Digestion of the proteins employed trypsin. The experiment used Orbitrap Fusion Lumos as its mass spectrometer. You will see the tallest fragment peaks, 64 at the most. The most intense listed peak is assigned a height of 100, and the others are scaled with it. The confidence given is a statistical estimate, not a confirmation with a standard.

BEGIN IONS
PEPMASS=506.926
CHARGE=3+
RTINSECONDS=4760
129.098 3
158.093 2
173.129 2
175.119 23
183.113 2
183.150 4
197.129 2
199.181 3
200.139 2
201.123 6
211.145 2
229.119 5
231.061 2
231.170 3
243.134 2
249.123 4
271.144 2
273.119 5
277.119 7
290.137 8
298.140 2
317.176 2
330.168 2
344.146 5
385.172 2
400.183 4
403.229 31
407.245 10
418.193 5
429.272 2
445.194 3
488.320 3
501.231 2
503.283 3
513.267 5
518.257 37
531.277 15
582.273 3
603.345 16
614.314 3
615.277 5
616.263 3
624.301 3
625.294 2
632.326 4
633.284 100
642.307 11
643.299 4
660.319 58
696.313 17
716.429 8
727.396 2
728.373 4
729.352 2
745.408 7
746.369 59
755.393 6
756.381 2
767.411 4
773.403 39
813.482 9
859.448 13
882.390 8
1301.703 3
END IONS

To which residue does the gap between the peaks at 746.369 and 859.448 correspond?
A gap of 113.079 fits leucine or isoleucine (L/I), residue mass 113.084.

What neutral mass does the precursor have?
1517.756 Da, i.e. (m/z − 1.00728) × 3.

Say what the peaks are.
m/z 175.119: y1
m/z 403.229: y3
m/z 518.257: y4
m/z 633.284: y5
m/z 746.369: y6
m/z 859.448: y7
m/z 418.193: b4
m/z 531.277: b5
m/z 660.319: b6
m/z 773.403: b7
m/z 158.093: y1-17
m/z 273.119: y2-17
m/z 501.231: y4-17
m/z 615.277: y5-18
m/z 616.263: y5-17
m/z 400.183: b4-18
m/z 513.267: b5-18
m/z 642.307: b6-18
m/z 643.299: b6-17
m/z 755.393: b7-18
m/z 756.381: b7-17
m/z 503.283: a5
m/z 632.326: a6
m/z 745.408: a7
m/z 173.129: int. SL-28
m/z 183.113: int. SL-18
m/z 201.123: int. SL
m/z 229.119: int. LD
m/z 231.061: int. DD
m/z 243.134: int. LE
m/z 330.168: int. SLE
m/z 344.146: int. LDD
m/z 445.194: int. DSLE

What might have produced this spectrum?
KSDSLEILDDLDR (99%)

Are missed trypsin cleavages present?
1 in total, after K1.

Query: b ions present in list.
b4, b5, b6 and b7.

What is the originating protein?
Uncharacterized protein (g.37811, A0A1B6FG72, Cuerna arida), residues 63 to 75 (other genes whose proteins hold it: 2).

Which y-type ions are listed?
y1, y3, y4, y5, y6 and y7.